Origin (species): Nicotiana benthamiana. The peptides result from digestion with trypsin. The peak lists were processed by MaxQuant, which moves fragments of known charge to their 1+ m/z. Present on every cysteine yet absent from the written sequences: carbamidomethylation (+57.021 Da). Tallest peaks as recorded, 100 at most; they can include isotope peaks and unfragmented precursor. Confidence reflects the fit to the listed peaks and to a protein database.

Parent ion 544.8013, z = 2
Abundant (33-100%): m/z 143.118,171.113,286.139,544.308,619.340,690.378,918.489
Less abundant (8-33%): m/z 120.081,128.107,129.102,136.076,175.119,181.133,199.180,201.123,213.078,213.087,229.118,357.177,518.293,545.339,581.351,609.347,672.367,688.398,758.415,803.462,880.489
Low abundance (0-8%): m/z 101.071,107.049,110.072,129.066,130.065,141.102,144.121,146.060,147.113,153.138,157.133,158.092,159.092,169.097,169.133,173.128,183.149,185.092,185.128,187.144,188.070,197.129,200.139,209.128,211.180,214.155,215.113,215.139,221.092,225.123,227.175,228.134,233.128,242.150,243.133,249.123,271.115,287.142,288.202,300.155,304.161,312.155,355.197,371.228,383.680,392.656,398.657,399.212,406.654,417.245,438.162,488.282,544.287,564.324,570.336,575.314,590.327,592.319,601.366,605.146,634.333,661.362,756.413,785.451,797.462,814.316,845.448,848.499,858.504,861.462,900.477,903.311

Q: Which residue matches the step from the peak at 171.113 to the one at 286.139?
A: Subtraction gives 115.026, which matches the residue mass of aspartate (D) (115.027).

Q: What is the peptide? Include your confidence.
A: GIDLATTLER (very high)

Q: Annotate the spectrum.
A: a2 = 143.118; y6 = 690.378; y8 = 918.489; y5 = 619.340; b3 = 286.139; b2 = 171.113; y1 = 175.119; y7 = 803.462; internal ID-CO = 201.123; y4 = 518.293; internal ID = 229.118; y8-H2O = 900.477; y3 = 417.245; internal TL = 215.139; internal LE-H2O = 225.123; y1-NH3 = 158.092; internal TL-H2O = 197.129; internal DLA = 300.155; internal LE = 243.133; a2 isotope = 144.121; internal LA = 185.128; b3 isotope = 287.142; y2 = 304.161; internal LA-CO = 157.133; internal TL-CO = 187.144

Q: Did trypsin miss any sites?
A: None.

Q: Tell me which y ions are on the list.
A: y1, y2, y3, y4, y5, y6, y7 and y8.

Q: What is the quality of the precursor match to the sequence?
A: Error +0.7 ppm vs. calculated m/z 544.8009.